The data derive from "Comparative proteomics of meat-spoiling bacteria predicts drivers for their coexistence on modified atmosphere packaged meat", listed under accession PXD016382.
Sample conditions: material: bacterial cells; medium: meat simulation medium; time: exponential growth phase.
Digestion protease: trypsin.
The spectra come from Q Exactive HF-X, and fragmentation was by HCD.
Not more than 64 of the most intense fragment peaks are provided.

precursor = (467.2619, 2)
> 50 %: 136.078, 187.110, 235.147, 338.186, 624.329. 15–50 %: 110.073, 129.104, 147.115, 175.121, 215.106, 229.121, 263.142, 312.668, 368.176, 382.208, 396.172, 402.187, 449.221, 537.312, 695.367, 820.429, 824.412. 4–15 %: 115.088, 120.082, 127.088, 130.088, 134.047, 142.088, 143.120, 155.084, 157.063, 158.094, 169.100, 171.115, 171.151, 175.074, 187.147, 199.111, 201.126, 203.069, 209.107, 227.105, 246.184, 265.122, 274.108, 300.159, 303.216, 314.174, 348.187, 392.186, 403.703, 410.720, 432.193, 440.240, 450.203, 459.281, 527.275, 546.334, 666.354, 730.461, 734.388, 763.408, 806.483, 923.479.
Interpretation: LGPEGAYVK
Confidence: near certain
Modified residues: none | Elemental formula: C43H68N10O13 | Theoretical neutral mass: 932.4967 Da | Precursor error: +13.4 ppm | Share of listed intensity explained: 22% | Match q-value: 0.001 | Observed mass: 932.509 Da | Residues whose order the peaks leave open: G5-Y7
Marked peaks:
y1 147.115
y2 246.184
y5 537.312
y6 666.354
y7 763.408
y7 2+ 382.208
y8 820.429
y8 2+ 410.720
b2 171.115
y1-H2O 129.104
y1-NH3 130.088
a2 143.120
Imm-Y 136.078